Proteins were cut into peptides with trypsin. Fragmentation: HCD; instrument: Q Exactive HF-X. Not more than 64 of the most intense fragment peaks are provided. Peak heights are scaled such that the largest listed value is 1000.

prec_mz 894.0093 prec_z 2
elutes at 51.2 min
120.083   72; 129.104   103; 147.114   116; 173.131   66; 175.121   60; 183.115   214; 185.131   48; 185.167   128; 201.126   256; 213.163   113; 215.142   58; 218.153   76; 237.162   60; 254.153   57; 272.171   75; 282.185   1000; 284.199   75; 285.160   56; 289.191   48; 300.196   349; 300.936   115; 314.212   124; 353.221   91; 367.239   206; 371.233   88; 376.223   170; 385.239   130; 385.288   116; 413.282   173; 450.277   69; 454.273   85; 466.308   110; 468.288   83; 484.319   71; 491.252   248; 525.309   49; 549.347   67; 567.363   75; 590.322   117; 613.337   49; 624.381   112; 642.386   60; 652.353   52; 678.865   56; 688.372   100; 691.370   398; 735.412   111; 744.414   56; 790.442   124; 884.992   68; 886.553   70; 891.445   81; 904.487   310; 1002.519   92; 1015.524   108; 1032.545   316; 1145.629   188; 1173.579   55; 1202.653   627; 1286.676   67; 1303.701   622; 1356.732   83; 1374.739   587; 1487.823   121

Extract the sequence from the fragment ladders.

The precursor is at m/z 894.0093, its charge is 2+, and its neutral mass is 1786.004 Da.

y ions read from the C-terminal end; the starting point is water plus a proton (19.018):
y1 147.114: +128.096 = K
y2 218.153: +71.039 = A
y3 289.191: +71.038 = A
y4 376.223: +87.032 = S
y5 491.252: +115.029 = D
y6 590.322: +99.070 = V
y7 691.370: +101.048 = T
y8 790.442: +99.072 = V
y9 904.487: +114.045 = N
y10 1032.545: +128.058 = Q
y11 1145.629: +113.084 = L/I
y12 1202.653: +57.024 = G
y13 1303.701: +101.048 = T
y14 1374.739: +71.038 = A
y15 1487.823: +113.084 = L/I
Remaining mass between the last y ion and MH+: 299.19 = an open gap

Starting from a proton (1.007), the b series reads from the N-terminus:
b2 201.126: +200.119 = a mass that would fit L/I + S, or T + V
b3 300.196: +99.070 = V
b4 413.282: +113.086 = L/I
b5 484.319: +71.037 = A
b7 642.386: +158.067 = a mass that would fit A + S, or G + T

These steps get as far as [gap 200.119]VLATGLQNVTVDSAAK, leaving the gaps open. Leu and Ile weigh the same, so both are written L.

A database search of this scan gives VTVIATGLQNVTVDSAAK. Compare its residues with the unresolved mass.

Gap 200.119 -> VT (200.116)
Total: 1785.984 Da calculated, 1786.004 Da from the precursor.

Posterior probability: 0.99
Identified fragments: 147.114: y1; 218.153: y2; 289.191: y3; 376.223: y4; 491.252: y5; 590.322: y6; 691.370: y7; 790.442: y8; 904.487: y9; 1032.545: y10; 1145.629: y11; 1202.653: y12; 1303.701: y13; 652.353: y13^2; 1374.739: y14; 1487.823: y15; 744.414: y15^2; 201.126: b2; 300.196: b3; 413.282: b4; 484.319: b5; 642.386: b7; 129.104: y1-H2O; 1015.524: y10-NH3; 1286.676: y13-NH3; 1356.732: y14-H2O; 678.865: y14-H2O^2; 735.412: y15-H2O^2; 183.115: b2-H2O; 282.185: b3-H2O; 466.308: b5-H2O; 567.363: b6-H2O; 624.381: b7-H2O; 173.131: a2; 385.288: a4; 185.131: internal IA; 185.167: internal VI-CO; 213.163: internal VI; 284.199: internal VIA; 314.212: internal TVI